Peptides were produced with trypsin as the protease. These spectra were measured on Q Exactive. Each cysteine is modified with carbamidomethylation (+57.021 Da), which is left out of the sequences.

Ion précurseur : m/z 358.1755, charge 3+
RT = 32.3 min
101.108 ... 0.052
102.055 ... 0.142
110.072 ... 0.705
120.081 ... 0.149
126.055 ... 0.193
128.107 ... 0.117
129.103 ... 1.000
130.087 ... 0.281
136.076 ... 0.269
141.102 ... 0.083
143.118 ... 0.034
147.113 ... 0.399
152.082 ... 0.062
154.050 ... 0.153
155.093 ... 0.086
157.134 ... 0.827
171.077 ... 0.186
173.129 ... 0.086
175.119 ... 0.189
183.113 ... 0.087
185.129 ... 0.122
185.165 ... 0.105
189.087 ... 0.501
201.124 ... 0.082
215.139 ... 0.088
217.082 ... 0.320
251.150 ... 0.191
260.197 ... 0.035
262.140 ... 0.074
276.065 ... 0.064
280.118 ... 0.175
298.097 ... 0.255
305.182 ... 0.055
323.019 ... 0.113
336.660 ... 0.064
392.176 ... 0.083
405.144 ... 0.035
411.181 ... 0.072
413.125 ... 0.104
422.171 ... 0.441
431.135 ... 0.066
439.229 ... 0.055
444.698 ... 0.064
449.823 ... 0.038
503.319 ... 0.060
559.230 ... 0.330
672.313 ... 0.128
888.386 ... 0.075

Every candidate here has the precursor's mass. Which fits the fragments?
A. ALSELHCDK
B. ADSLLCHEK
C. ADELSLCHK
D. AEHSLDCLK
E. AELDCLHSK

ALSELHCDK (A).

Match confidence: firm
Assignments: 147.113 (y1 +K), 262.140 (y2 +D), 422.171 (y3 +C), 559.230 (y4 +H), 280.118 (y4++), 672.313 (y5 +L), 336.660 (y5++), 888.386 (y7 +SE), 444.698 (y7++), 185.129 (b2 +AL), 129.103 (y1-H2O), 130.087 (y1-NH3), 405.144 (y3-NH3), 392.176 (y6-H2O++), 157.134 (a2), 173.129 (int(LS-CO)), 183.113 (int(LS-H2O)), 189.087 (int(SE-CO)), 201.124 (int(LS)), 217.082 (int(SE)), 251.150 (int(LH)), 276.065 (int(CD)), 298.097 (int(HC)), 411.181 (int(LHC)), 413.125 (int(HCD)), 101.108 (imm. K), 102.055 (imm. E), 110.072 (imm. H)